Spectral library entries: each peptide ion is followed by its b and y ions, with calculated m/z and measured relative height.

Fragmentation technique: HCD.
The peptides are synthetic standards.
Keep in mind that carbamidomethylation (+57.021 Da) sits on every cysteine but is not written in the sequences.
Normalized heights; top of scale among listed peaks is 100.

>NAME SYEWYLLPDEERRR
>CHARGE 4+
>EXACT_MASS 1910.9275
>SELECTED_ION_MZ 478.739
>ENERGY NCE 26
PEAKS
175.119  4 y1
251.103  2 b2
319.834  7 y7^3+
373.207  4 y5^2+
380.145  2 b3
430.720  1 y6^2+
479.247  100 y7^2+
535.789  12 y8^2+
566.225  2 b4
592.331  8 y9^2+
673.862  4 y10^2+
729.288  4 b5
842.372  2 b6

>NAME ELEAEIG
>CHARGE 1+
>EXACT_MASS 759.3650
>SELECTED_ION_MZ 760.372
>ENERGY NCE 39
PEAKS
189.123  23 y2
243.134  100 b2
372.177  69 b3
443.214  58 b4
572.256  27 b5
685.340  14 b6

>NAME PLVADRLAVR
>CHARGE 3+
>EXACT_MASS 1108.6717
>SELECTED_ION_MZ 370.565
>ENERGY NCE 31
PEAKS
175.119  16 y1
211.144  9 b2
274.187  1 y2
307.708  20 y5^2+
345.224  3 y3
365.222  2 y6^2+
400.741  18 y7^2+
450.275  98 y8^2+
458.309  5 y4
506.817  100 y9^2+

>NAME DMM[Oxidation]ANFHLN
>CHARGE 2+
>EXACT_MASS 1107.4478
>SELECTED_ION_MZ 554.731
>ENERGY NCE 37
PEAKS
133.061  45 y1
246.145  29 y2
247.075  43 b2
358.180  2 y6^2+
383.204  100 y3
394.110  45 b3
431.697  2 y7^2+
465.147  2 b4
530.272  24 y4
644.315  20 y5
715.352  47 y6
862.388  16 y7